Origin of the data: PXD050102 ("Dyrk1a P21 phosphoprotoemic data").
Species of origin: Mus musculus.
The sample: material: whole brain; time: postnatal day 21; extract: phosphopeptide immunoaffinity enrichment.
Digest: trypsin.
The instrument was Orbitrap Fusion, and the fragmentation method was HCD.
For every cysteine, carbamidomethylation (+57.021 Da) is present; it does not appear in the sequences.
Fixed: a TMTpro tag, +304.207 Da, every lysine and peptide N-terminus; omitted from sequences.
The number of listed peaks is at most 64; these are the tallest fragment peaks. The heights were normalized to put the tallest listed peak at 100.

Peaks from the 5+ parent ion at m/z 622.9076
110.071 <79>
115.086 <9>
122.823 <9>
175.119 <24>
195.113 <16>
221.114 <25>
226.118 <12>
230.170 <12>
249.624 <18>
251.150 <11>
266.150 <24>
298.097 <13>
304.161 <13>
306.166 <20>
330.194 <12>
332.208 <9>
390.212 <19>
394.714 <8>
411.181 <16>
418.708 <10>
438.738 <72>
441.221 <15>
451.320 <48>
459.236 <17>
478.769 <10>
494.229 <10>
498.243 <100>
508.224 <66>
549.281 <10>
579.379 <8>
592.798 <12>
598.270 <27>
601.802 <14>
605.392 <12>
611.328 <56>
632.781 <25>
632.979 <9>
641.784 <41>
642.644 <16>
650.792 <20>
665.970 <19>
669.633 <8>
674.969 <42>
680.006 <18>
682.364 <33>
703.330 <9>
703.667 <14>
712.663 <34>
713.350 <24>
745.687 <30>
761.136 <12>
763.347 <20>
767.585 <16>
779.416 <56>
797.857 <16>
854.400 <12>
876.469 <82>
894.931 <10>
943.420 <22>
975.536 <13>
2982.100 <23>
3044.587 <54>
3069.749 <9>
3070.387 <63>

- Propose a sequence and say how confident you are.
  RES(ph)EEPTSPQSLCHLVPPALGHER - confident

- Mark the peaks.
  {"imm H": 110.071, "y1+": 175.119, "internal PP": 195.113, "y3++": 221.114, "internal PQ": 226.118, "y4++": 249.624, "internal HL": 251.150, "internal PPA": 266.150, "internal CH": 298.097, "y2+": 304.161, "y5++": 306.166, "b3-H3PO4++": 330.194, "y7++": 390.212, "b4-H3PO4++": 394.714, "internal LCH": 411.181, "y8++": 438.738, "y3+": 441.221, "b5-H3PO4++": 459.236, "y4+": 498.243, "b5++": 508.224, "b7-H2O++": 598.270, "b8-H3PO4++": 601.802, "y5+": 611.328, "b8-H2O++": 641.784, "b8++": 650.792, "b14+++": 674.969, "y6+": 682.364, "b15+++": 712.663, "b16+++": 745.687, "b10++": 763.347, "y7+": 779.416, "b11-H2O++": 797.857, "b12-H2O++": 854.400, "y8+": 876.469, "b13++": 943.420, "y9+": 975.536}

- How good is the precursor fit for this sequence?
  That is an error of +1.3 ppm, since the calculated m/z is 622.9068.

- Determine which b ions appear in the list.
  b5, b8, b10, b13, b14, b15 and b16.